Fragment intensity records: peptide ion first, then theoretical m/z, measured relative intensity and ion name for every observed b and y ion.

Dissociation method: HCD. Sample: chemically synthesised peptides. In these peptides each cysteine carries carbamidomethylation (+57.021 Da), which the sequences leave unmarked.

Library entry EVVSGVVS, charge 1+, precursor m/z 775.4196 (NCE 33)
m/z=472.240, I=999 <b5>
m/z=229.118, I=679 <b2>
m/z=571.309, I=500 <b6>
m/z=328.187, I=280 <b3>
m/z=205.118, I=190 <y2>
m/z=415.219, I=60 <b4>
m/z=547.309, I=50 <y6>
m/z=448.240, I=30 <y5>

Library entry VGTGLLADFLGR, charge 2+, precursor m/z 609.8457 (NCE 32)
m/z=678.357, I=999 <y6>
m/z=791.441, I=989 <y7>
m/z=607.320, I=380 <y5>
m/z=492.293, I=340 <y4>
m/z=961.547, I=290 <y9>
m/z=904.525, I=170 <y8>
m/z=1119.616, I=140 <y11>
m/z=157.097, I=100 <b2>
m/z=232.140, I=100 <y2>
m/z=428.250, I=70 <b5>
m/z=258.145, I=60 <b3>
m/z=345.224, I=60 <y3>
m/z=1062.594, I=60 <y10>
m/z=315.166, I=50 <b4>
m/z=175.119, I=40 <y1>
m/z=541.334, I=20 <b6>
m/z=481.277, I=10 <y9++>

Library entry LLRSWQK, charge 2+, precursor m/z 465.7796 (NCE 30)
m/z=784.446, I=999 <b6>
m/z=656.388, I=659 <b5>
m/z=147.113, I=619 <y1>
m/z=704.384, I=210 <y5>
m/z=817.468, I=160 <y6>
m/z=383.277, I=150 <b3>
m/z=470.309, I=140 <b4>
m/z=328.698, I=110 <b5++>
m/z=409.238, I=110 <y6++>
m/z=392.727, I=90 <b6++>
m/z=227.175, I=80 <b2>
m/z=275.171, I=60 <y2>
m/z=548.283, I=60 <y4>
m/z=352.696, I=20 <y5++>
m/z=461.251, I=20 <y3>

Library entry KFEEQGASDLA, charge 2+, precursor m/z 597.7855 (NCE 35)
m/z=992.432, I=999 <b9>
m/z=719.336, I=290 <b6>
m/z=203.139, I=250 <y2>
m/z=790.373, I=200 <b7>
m/z=405.213, I=140 <b3>
m/z=360.172, I=120 <b6++>
m/z=662.314, I=120 <b5>
m/z=534.256, I=100 <b4>
m/z=276.171, I=80 <b2>
m/z=877.405, I=70 <b8>
m/z=331.661, I=50 <b5++>
m/z=395.690, I=30 <b7++>
m/z=439.206, I=30 <b8++>
m/z=533.257, I=20 <y6>
m/z=1105.516, I=20 <b10>
m/z=496.720, I=10 <b9++>

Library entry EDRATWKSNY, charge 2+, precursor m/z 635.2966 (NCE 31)
m/z=759.342, I=999 <b6>
m/z=887.437, I=769 <b7>
m/z=573.263, I=460 <b5>
m/z=487.738, I=430 <b8++>
m/z=544.760, I=350 <b9++>
m/z=401.178, I=340 <b3>
m/z=182.081, I=200 <y1>
m/z=511.251, I=180 <y4>
m/z=296.124, I=150 <y2>
m/z=383.156, I=120 <y3>
m/z=974.469, I=110 <b8>
m/z=697.330, I=60 <y5>
m/z=869.415, I=60 <y7>
m/z=444.222, I=40 <b7++>

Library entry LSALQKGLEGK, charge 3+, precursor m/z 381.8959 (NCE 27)
m/z=515.798, I=999 <y10++>
m/z=472.282, I=410 <y9++>
m/z=204.134, I=310 <y2>
m/z=436.764, I=290 <y8++>
m/z=503.282, I=290 <y5>
m/z=631.377, I=280 <y6>
m/z=759.436, I=180 <y7>
m/z=201.123, I=110 <b2>
m/z=872.520, I=90 <y8>
m/z=272.160, I=80 <b3>
m/z=333.177, I=70 <y3>
m/z=147.113, I=60 <y1>
m/z=380.222, I=50 <y7++>
m/z=446.261, I=30 <y4>
m/z=698.420, I=20 <b7>

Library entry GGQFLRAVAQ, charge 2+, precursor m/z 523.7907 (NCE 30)
m/z=147.076, I=999 <y1>
m/z=218.114, I=969 <y2>
m/z=829.468, I=919 <b8>
m/z=804.473, I=819 <y7>
m/z=900.505, I=799 <b9>
m/z=657.404, I=470 <y6>
m/z=544.320, I=390 <y5>
m/z=243.109, I=360 <b3>
m/z=730.399, I=210 <b7>
m/z=115.050, I=160 <b2>
m/z=659.362, I=120 <b6>
m/z=390.177, I=80 <b4>
m/z=365.703, I=60 <b7++>
m/z=415.238, I=50 <b8++>
m/z=317.182, I=40 <y3>
m/z=330.185, I=40 <b6++>
m/z=503.261, I=40 <b5>